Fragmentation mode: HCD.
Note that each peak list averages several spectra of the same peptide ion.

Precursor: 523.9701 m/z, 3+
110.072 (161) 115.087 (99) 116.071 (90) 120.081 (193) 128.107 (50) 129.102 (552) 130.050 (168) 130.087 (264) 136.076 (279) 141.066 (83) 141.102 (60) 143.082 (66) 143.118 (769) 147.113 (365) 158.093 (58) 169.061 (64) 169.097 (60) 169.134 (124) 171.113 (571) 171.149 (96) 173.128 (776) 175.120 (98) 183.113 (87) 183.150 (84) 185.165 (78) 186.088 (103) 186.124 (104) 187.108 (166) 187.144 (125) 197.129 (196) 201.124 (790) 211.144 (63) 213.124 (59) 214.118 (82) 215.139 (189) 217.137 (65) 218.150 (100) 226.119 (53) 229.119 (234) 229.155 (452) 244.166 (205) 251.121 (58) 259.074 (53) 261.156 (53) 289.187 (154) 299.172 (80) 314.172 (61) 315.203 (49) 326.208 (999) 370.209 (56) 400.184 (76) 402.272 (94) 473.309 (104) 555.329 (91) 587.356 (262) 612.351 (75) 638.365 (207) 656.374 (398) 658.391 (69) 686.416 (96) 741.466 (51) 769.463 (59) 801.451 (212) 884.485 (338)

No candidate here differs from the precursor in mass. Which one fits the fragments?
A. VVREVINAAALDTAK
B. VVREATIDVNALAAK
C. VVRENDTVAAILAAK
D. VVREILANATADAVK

B fits best. The matched b and y ions number 2 for A, 12 for B, 4 for C and 1 for D.

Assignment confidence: 99%
Ions assigned: 201.124 y2-NH3 | 129.102 y1-H2O | 656.374 b6 | 147.113 y1 | 884.485 b8 | 130.087 y1-NH3 | 587.356 y6 | 801.451 y8 | 638.365 b6-H2O | 289.187 y3 | 473.309 y5 | 218.150 y2 | 686.416 y7 | 171.149 a2 | 402.272 y4 | 555.329 b5 | 299.172 int NAL | 400.184 int DVNA | 769.463 b7 | 370.209 int NALA | 741.466 a7